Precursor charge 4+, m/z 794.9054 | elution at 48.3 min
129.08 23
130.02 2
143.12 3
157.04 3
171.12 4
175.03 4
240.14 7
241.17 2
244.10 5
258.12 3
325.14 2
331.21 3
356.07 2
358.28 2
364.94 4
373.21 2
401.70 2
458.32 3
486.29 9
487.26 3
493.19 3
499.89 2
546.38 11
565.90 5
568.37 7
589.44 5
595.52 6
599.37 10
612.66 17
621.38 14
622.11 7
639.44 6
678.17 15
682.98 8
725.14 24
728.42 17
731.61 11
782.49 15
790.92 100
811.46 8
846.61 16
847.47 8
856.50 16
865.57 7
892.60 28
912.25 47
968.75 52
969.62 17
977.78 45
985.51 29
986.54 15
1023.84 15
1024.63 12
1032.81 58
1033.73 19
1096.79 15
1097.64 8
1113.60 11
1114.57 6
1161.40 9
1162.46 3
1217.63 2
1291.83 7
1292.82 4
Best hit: VGTDLLEEEITKFEEHVQSVDIAAFDKI as its M+1 isotope, 80% / VGTDLLEEEITKFEEHVQ(deam)SVDIAAFDKI, 5%
The extra dalton could be deamidation or an isotope peak.
Protein: Elongation factor 1-delta (Eef1d, P57776) | Residues: 254-281
Interpreted peaks under the best match: 129.08 a2, 157.04 b2, 240.14 b3-H2O, 258.12 b3, 358.28 y3-NH3, 373.21 b4, 458.32 a5, 486.29 b5, 487.26 b5 iso1, 599.37 b6, 728.42 b7, 892.60 y8, 985.51 b17²⁺

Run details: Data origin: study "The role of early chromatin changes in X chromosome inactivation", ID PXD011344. The sample derives from Mus musculus. The study examines the order of chromatin and transcription changes during X chromosome loss of activity, induced by doxycycline-driven Xist expression in female mouse embryonic stem cells. To find HDAC3 interaction partners, anti-FLAG immunoprecipitations from endogenously 3xFLAG-tagged HDAC3 cells were compared with untagged parental cells by label-free mass spectrometry, in five replicates each. Cleaved with trypsin. MS/MS on Orbitrap Fusion, fragmentation by HCD. The fragment scans are low resolution (about ±0.5 m/z).